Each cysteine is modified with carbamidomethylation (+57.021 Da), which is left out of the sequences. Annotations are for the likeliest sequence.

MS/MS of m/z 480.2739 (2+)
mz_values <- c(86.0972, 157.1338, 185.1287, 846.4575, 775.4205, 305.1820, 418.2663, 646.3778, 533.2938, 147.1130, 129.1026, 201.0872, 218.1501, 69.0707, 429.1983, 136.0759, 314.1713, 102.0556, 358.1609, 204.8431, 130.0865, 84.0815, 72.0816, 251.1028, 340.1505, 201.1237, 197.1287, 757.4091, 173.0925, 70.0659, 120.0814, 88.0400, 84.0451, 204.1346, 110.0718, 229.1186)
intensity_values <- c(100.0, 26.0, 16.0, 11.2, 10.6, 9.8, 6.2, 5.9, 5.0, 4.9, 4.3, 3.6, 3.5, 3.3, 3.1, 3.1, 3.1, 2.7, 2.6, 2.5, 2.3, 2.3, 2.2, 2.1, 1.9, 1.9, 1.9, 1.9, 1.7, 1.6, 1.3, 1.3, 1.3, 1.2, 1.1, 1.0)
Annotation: imm E-18 (84.0451), imm K-17 (84.0815), imm L/I (86.0972), imm D (88.0400), imm E (102.0556), y1-18 (129.1026), y1-17 (130.0865), y1 (147.1130), a2 (157.1338), int. AE-28 (173.0925), b2 (185.1287), int. AE (201.0872), y2-17 (201.1237), y2 (218.1501), int. LD (229.1186), y3 (305.1820), b3 (314.1713), int. ELD-18 (340.1505), int. ELD (358.1609), y4 (418.2663), int. AELD (429.1983), y5 (533.2938), y6 (646.3778), y7-18 (757.4091), y7 (775.4205), y8 (846.4575)
Peptide matches:
1. IAELDISAK (prob. 0.99)
Modifications: none; Formula: C42H74N10O15; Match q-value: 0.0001; Precursor neutral mass: 958.533 Da; Order not shown by the fragments: none

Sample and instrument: The digest was prepared with trypsin. Analysis was carried out on Q Exactive.